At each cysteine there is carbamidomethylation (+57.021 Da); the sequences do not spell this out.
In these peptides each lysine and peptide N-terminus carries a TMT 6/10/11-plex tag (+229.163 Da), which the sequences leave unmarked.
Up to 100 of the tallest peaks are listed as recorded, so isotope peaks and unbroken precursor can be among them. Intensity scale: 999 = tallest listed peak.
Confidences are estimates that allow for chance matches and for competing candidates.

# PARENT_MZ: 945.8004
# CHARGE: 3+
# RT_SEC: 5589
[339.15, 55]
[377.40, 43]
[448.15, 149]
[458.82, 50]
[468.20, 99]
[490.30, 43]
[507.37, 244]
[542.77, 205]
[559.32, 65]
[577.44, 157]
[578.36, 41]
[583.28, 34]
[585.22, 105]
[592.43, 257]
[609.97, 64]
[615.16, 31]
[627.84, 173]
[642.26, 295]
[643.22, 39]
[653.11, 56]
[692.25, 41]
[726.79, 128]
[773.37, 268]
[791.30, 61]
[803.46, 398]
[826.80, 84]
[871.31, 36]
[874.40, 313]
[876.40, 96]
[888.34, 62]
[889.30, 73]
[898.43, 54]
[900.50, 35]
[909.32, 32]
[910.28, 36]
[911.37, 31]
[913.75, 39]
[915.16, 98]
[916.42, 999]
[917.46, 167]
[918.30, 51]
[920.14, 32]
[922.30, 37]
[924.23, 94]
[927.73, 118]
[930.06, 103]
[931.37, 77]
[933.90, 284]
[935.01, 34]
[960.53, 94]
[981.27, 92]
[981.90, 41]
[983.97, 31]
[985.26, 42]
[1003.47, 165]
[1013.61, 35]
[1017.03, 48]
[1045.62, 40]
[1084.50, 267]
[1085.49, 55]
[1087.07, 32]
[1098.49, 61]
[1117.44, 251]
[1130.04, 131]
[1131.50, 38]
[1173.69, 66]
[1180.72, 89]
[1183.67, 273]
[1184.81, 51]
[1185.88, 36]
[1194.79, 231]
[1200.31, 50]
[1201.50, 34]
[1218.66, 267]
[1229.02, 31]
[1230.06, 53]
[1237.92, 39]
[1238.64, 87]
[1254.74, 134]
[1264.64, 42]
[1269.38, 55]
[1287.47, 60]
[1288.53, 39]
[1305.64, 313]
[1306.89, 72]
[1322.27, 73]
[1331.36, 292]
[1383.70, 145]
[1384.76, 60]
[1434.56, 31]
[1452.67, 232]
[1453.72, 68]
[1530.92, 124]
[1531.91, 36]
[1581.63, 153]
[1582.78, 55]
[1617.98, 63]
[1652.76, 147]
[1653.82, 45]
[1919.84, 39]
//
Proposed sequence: FLSPELPAVAEFSTNETMGHSADR (confidence 0.99)
Precursor mass error: +1.6 ppm
Intensity explained: 73%
Cleavages seen: 20 of 23
Species: Mus musculus
Termini: one end was not made by the enzyme
Order taken from the database: P4-E5, S21-D23
Explained peaks:
- 377.40: b1
- 448.15: y4
- 490.30: b2
- 507.37: b7^2+
- 577.44: b3
- 578.36: b3 isotope
- 585.22: y5
- 592.43: b9^2+
- 609.97: y11^2+
- 627.84: b10^2+
- 642.26: y6
- 643.22: y6 isotope
- 726.79: y13^2+
- 773.37: y7
- 791.30: y14^2+
- 803.46: b5
- 826.80: y15^2+
- 874.40: y8
- 876.40: y16^2+
- 916.42: b6
- 917.46: b6 isotope
- 960.53: y18^2+
- 1003.47: y9
- 1013.61: b7
- 1017.03: y19^2+
- 1084.50: b8
- 1085.49: b8 isotope
- 1117.44: y10
- 1130.04: y21^2+
- 1173.69: y22^2+
- 1183.67: b9
- 1184.81: b9 isotope
- 1194.79: b20^2+
- 1218.66: y11
- 1230.06: y23^2+
- 1254.74: b10
- 1264.64: b22-H2O^2+
- 1305.64: y12
- 1331.36: b23^2+
- 1383.70: b11
- 1384.76: b11 isotope
- 1452.67: y13
- 1453.72: y13 isotope
- 1530.92: b12
- 1531.91: b12 isotope
- 1581.63: y14
- 1582.78: y14 isotope
- 1617.98: b13
- 1652.76: y15
- 1653.82: y15 isotope
- 1919.84: y18

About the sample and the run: Taxon: Mus musculus. Experimental condition: material: liver; strain: Collaborative Cross inbred strains (mixed); mixed: 10 Collaborative Cross mice of both sexes plus pooled reference channel. Protein cleavage by trypsin. The measurements used Orbitrap Fusion Lumos as the mass spectrometer and CID for fragmentation. MS2 resolution: low (0.5 m/z tolerance).